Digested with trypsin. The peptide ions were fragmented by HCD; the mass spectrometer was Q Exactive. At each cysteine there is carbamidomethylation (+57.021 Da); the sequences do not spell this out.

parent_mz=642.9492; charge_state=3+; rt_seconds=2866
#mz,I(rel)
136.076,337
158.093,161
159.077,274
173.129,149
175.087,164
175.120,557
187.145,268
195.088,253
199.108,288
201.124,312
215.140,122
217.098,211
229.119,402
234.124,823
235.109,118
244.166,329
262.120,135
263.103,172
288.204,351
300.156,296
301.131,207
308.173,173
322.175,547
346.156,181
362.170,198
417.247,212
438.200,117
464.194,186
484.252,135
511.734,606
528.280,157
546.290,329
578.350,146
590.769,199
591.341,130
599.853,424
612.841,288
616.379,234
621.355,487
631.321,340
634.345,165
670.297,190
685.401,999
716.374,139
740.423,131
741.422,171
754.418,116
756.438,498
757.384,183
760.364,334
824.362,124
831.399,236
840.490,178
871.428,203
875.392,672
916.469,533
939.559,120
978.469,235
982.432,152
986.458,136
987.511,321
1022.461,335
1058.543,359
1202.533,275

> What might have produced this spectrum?
NFYYHSEN[Deamidated]NNPEELR, 0.95

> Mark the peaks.
175.120 y1; 288.204 y2; 417.247 y3; 546.290 y4; 322.175 y5(2+); 757.384 y6; 871.428 y7; 986.458 y8; 1202.533 y10; 670.297 y11(2+); 262.120 b2; 158.093 y1-NH3; 528.280 y4-H2O; 824.362 y13-H2O(2+); 234.124 a2; 464.194 internal YYH; 136.076 immonium Y

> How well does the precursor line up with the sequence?
m/z calculated: 642.9466. Resulting error: +4.0 ppm.

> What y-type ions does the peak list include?
y1, y2, y3, y4, y5, y6, y7, y8, y10 and y11.

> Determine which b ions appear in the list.
b2.